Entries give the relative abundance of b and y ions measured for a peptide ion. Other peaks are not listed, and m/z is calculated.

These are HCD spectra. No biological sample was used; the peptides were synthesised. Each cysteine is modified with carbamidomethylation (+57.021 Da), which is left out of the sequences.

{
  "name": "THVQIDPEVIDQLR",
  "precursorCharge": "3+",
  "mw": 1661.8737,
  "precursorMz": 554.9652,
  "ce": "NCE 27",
  "peak_list": [[175.119, 49, "y1"], [233.624, 7, "b4²⁺"], [239.114, 109, "b2"], [266.148, 5, "y4²⁺"], [288.203, 43, "y2"], [290.166, 8, "b5²⁺"], [322.690, 103, "y5²⁺"], [338.182, 127, "b3"], [347.680, 71, "b6²⁺"], [372.224, 39, "y6²⁺"], [396.206, 121, "b7²⁺"], [416.262, 210, "y3"], [460.727, 74, "b8²⁺"], [466.241, 242, "b4"], [485.272, 389, "y8²⁺"], [510.261, 45, "b9²⁺"], [531.289, 681, "y4"], [542.785, 10, "y9²⁺"], [579.325, 200, "b5"], [644.373, 999, "y5"], [694.352, 711, "b6"], [743.441, 494, "y6"], [791.405, 43, "b7"], [872.484, 107, "y7"], [920.447, 619, "b8"], [969.536, 163, "y8"], [1019.516, 201, "b9"]]
}

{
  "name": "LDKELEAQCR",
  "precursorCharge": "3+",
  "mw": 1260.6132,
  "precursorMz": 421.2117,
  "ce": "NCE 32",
  "peak_list": [[175.119, 333, "y1"], [229.118, 64, "b2"], [232.108, 24, "y3²⁺"], [267.626, 27, "y4²⁺"], [335.150, 479, "y2"], [357.213, 66, "b3"], [364.695, 17, "b6²⁺"], [400.213, 14, "b7²⁺"], [463.208, 632, "y3"], [486.256, 275, "b4"], [517.258, 72, "y8²⁺"], [534.245, 999, "y4"], [574.772, 98, "y9²⁺"], [599.340, 80, "b5"], [663.288, 369, "y5"], [728.383, 67, "b6"], [776.372, 365, "y6"], [799.420, 24, "b7"], [905.415, 325, "y7"]]
}

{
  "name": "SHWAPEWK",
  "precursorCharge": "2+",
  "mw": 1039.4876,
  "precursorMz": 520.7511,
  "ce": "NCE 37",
  "peak_list": [[147.113, 148, "y1"], [225.098, 999, "b2"], [290.137, 4, "b5²⁺"], [333.192, 460, "y2"], [411.178, 312, "b3"], [462.235, 34, "y3"], [477.235, 28, "y7²⁺"], [482.215, 151, "b4"], [559.287, 356, "y4"], [579.267, 9, "b5"], [630.325, 107, "y5"], [708.310, 25, "b6"], [816.404, 64, "y6"], [894.389, 2, "b7"]]
}

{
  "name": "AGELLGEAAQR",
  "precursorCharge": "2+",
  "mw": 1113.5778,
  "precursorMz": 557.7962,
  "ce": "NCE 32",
  "peak_list": [[129.066, 99, "b2"], [175.119, 42, "y1"], [258.108, 380, "b3"], [303.178, 22, "y2"], [371.193, 214, "b4"], [372.704, 11, "y7²⁺"], [374.215, 47, "y3"], [429.246, 6, "y8²⁺"], [445.252, 143, "y4"], [484.277, 29, "b5"], [522.278, 1, "y10²⁺"], [541.298, 5, "b6"], [574.294, 84, "y5"], [631.316, 999, "y6"], [670.341, 4, "b7"], [741.378, 2, "b8"], [744.400, 457, "y7"], [812.415, 1, "b9"], [857.484, 109, "y8"], [986.527, 8, "y9"], [1043.548, 6, "y10"]]
}

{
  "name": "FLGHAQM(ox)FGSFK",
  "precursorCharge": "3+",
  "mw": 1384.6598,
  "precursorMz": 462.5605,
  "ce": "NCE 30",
  "peak_list": [[147.113, 475, "y1"], [261.160, 174, "b2"], [294.181, 295, "y2"], [327.672, 45, "b6²⁺"], [381.213, 160, "y3"], [401.189, 43, "b7²⁺"], [438.235, 472, "y4"], [455.240, 65, "b4"], [526.277, 23, "b5"], [534.750, 564, "y9²⁺"], [546.750, 19, "b10²⁺"], [563.261, 999, "y10²⁺"], [585.303, 502, "y5"], [619.803, 673, "y11²⁺"], [654.336, 186, "b6"], [732.339, 198, "y6"], [801.371, 90, "b7"], [860.397, 188, "y7"], [931.434, 574, "y8"], [1092.493, 16, "b10"]]
}

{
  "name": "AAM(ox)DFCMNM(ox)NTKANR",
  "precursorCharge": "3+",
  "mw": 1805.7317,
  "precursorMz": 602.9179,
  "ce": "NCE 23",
  "peak_list": [[143.081, 125, "b2"], [175.119, 9, "y1"], [290.117, 127, "b3"], [352.196, 8, "y6²⁺"], [360.199, 32, "y3"], [405.144, 98, "b4"], [425.714, 29, "y7²⁺"], [482.735, 126, "y8²⁺"], [488.294, 9, "y4"], [548.255, 199, "y9²⁺"], [552.212, 96, "b5"], [628.271, 689, "y10²⁺"], [701.805, 455, "y11²⁺"], [703.385, 11, "y6"], [712.243, 15, "b6"], [759.318, 999, "y12²⁺"], [832.836, 538, "y13²⁺"], [868.355, 16, "y14²⁺"]]
}

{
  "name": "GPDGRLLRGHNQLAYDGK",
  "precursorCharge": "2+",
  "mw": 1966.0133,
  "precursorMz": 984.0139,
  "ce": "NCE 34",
  "peak_list": [[147.113, 23, "y1"], [204.134, 41, "y2"], [270.108, 13, "b3"], [319.161, 46, "y3"], [482.225, 39, "y4"], [483.231, 49, "b5"], [553.262, 67, "y5"], [587.315, 47, "b11²⁺"], [651.345, 34, "b12²⁺"], [666.346, 24, "y6"], [707.887, 37, "b13²⁺"], [743.405, 46, "b14²⁺"], [824.937, 48, "b15²⁺"], [849.463, 507, "y15²⁺"], [882.450, 999, "b16²⁺"], [906.977, 48, "y16²⁺"], [910.961, 70, "b17²⁺"], [1102.528, 24, "y10"], [1484.797, 21, "y13"]]
}

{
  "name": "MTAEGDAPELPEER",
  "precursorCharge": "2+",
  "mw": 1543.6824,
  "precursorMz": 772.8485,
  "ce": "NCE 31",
  "peak_list": [[175.119, 82, "y1"], [233.095, 131, "b2"], [304.133, 58, "b3"], [304.162, 74, "y2"], [433.175, 71, "b4"], [435.222, 64, "y7²⁺"], [470.740, 16, "y8²⁺"], [490.197, 20, "b5"], [530.257, 452, "y4"], [605.224, 45, "b6"], [643.341, 167, "y5"], [676.261, 39, "b7"], [869.436, 999, "y7"], [940.473, 389, "y8"], [1055.500, 102, "y9"], [1112.522, 398, "y10"], [1241.535, 159, "b12"], [1241.564, 159, "y11"], [1312.602, 140, "y12"], [1413.649, 25, "y13"]]
}

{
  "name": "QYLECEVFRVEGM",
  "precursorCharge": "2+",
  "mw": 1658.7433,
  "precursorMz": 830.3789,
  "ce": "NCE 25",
  "peak_list": [[150.058, 253, "y1"], [207.080, 336, "y2"], [292.129, 705, "b2"], [336.122, 210, "y3"], [405.213, 452, "b3"], [435.191, 125, "y4"], [534.256, 268, "b4"], [563.755, 148, "y9²⁺"], [591.292, 734, "y5"], [613.287, 124, "b9²⁺"], [628.276, 44, "y10²⁺"], [662.821, 169, "b10²⁺"], [684.818, 29, "y11²⁺"], [727.343, 616, "b11²⁺"], [738.360, 999, "y6"], [755.853, 178, "b12²⁺"], [766.350, 43, "y12²⁺"], [823.329, 94, "b6"], [837.429, 525, "y7"], [922.398, 173, "b7"], [966.471, 506, "y8"], [1069.466, 98, "b8"], [1126.502, 938, "y9"], [1225.567, 115, "b9"], [1255.545, 753, "y10"], [1324.635, 219, "b10"], [1368.629, 772, "y11"], [1531.692, 36, "y12"]]
}

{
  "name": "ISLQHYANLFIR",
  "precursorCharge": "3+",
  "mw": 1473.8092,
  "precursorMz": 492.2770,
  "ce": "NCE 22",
  "peak_list": [[175.119, 10, "y1"], [201.123, 93, "b2"], [218.139, 3, "y3²⁺"], [274.681, 10, "y4²⁺"], [288.203, 19, "y2"], [290.166, 3, "b5²⁺"], [331.703, 3, "y5²⁺"], [371.698, 11, "b6²⁺"], [407.216, 14, "b7²⁺"], [435.271, 85, "y3"], [448.753, 6, "y7²⁺"], [464.238, 32, "b8²⁺"], [517.283, 72, "y8²⁺"], [520.780, 17, "b9²⁺"], [548.355, 34, "y4"], [579.325, 11, "b5"], [581.312, 49, "y9²⁺"], [637.854, 391, "y10²⁺"], [662.398, 51, "y5"], [681.370, 999, "y11²⁺"], [733.436, 37, "y6"], [742.388, 3, "b6"], [813.425, 11, "b7"], [896.499, 30, "y7"], [927.468, 29, "b8"], [1033.558, 18, "y8"], [1040.552, 2, "b9"]]
}

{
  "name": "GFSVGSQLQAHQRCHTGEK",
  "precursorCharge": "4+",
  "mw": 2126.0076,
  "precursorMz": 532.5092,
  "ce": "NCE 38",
  "peak_list": [[147.113, 364, "y1"], [205.097, 277, "b2"], [292.129, 203, "b3"], [333.177, 194, "y3"], [434.225, 277, "y4"], [508.241, 110, "y8²⁺"], [571.283, 85, "y5"], [576.770, 139, "y9²⁺"], [579.613, 96, "y15³⁺"], [612.289, 404, "y10²⁺"], [676.318, 357, "y11²⁺"], [732.860, 581, "y12²⁺"], [796.889, 154, "y13²⁺"], [840.405, 190, "y14²⁺"], [868.916, 999, "y15²⁺"], [887.415, 98, "y7"], [1015.474, 82, "y8"], [1152.533, 106, "y9"]]
}

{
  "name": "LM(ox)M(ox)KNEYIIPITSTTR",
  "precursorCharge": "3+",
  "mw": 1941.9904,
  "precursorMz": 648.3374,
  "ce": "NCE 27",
  "peak_list": [[175.119, 9, "y1"], [261.127, 10, "b2"], [276.167, 2, "y2"], [377.214, 8, "y3"], [388.219, 349, "y7²⁺"], [390.175, 10, "b6²⁺"], [408.162, 6, "b3"], [444.761, 55, "y8²⁺"], [464.246, 31, "y4"], [471.707, 187, "b7²⁺"], [528.249, 222, "b8²⁺"], [536.257, 7, "b4"], [565.294, 169, "y5"], [584.791, 35, "b9²⁺"], [633.317, 10, "b10²⁺"], [650.300, 9, "b5"], [678.378, 61, "y6"], [775.431, 999, "y7"], [779.343, 26, "b6"], [841.943, 4, "y14²⁺"], [888.515, 75, "y8"], [942.406, 135, "b7"], [1001.599, 20, "y9"], [1055.490, 198, "b8"], [1168.574, 83, "b9"]]
}

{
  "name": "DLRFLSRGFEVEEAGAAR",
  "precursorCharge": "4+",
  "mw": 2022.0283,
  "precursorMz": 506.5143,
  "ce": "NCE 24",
  "peak_list": [[175.119, 63, "y1"], [187.611, 39, "y4²⁺"], [223.130, 78, "y5²⁺"], [229.118, 128, "b2"], [246.156, 163, "y2"], [317.193, 115, "y3"], [352.172, 25, "y7²⁺"], [374.215, 851, "y4"], [407.884, 45, "b10³⁺"], [445.252, 526, "y5"], [466.228, 20, "y9²⁺"], [483.921, 31, "b12³⁺"], [526.935, 24, "b13³⁺"], [546.801, 30, "b9²⁺"], [574.294, 283, "y6"], [611.322, 640, "b10²⁺"], [660.857, 999, "b11²⁺"], [703.337, 66, "y7"], [725.378, 879, "b12²⁺"], [732.404, 33, "b6"], [789.899, 803, "b13²⁺"], [825.418, 61, "b14²⁺"], [853.928, 27, "b15²⁺"]]
}

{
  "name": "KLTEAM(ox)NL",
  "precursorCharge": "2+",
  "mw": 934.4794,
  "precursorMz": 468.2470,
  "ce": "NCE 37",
  "peak_list": [[132.102, 261, "y1"], [236.642, 9, "b4²⁺"], [242.186, 190, "b2"], [246.145, 144, "y2"], [272.160, 19, "b5²⁺"], [343.234, 136, "b3"], [345.678, 17, "b6²⁺"], [393.180, 33, "y3"], [472.277, 261, "b4"], [543.314, 999, "b5"], [690.349, 153, "b6"], [804.392, 70, "b7"]]
}